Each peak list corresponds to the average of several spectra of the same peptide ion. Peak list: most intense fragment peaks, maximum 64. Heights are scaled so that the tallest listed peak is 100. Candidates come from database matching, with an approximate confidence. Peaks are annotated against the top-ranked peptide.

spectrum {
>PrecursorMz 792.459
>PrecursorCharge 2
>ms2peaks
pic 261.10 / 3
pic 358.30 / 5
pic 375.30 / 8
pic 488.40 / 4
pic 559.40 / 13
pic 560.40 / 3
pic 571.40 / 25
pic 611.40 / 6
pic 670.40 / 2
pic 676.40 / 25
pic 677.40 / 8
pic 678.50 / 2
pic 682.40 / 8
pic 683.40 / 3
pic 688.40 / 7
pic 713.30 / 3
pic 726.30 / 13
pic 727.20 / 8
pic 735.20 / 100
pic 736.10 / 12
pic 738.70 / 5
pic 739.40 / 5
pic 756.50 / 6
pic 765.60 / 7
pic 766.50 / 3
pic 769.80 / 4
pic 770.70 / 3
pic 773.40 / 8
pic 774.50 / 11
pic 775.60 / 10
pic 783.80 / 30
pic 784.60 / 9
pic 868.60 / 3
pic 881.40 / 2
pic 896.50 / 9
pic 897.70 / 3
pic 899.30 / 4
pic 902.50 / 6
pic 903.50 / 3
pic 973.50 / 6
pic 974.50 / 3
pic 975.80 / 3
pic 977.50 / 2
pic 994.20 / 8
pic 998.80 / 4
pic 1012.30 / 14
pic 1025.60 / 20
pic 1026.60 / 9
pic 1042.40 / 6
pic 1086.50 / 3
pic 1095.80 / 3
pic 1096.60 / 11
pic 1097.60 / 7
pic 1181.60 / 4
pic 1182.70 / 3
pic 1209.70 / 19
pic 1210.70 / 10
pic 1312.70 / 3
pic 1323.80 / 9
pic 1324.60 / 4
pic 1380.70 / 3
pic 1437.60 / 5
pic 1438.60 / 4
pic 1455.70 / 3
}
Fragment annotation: 261.10 (y3+) | 375.30 (y4+) | 488.40 (y5+) | 559.40 (y6+) | 560.40 (y6+ iso1) | 611.40 (b5+) | 670.40 (y7-H2O+) | 682.40 (b6+) | 683.40 (b6+ iso1) | 688.40 (y7+) | 735.20 (y14++) | 765.60 (b7-H2O+) | 783.80 (precursor-H2O++) | 868.60 (a8+) | 896.50 (b8+) | 902.50 (y9+) | 903.50 (y9+ iso1) | 973.50 (y10+) | 974.50 (y10+ iso1) | 1025.60 (b9+) | 1026.60 (b9+ iso1) | 1096.60 (b10+) | 1097.60 (b10+ iso1) | 1209.70 (b11+) | 1210.70 (b11+ iso1) | 1323.80 (b12+) | 1380.70 (b13+)
Sequence: DRLLLATIEAINGGK
Reliability: 99%
Alternative assignments: nothing close
Elemental formula: C69H122N20O22
Monoisotopic mass: 1582.9043 Da
Explained intensity: 56%
Source protein: Aldehyde dehydrogenase 1A1 (Aldh1a1, P51647)
Location: 99-113

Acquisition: The sample material stems from Rattus norvegicus. Fragmentation = CID. MS2 resolution: low (0.5 m/z tolerance).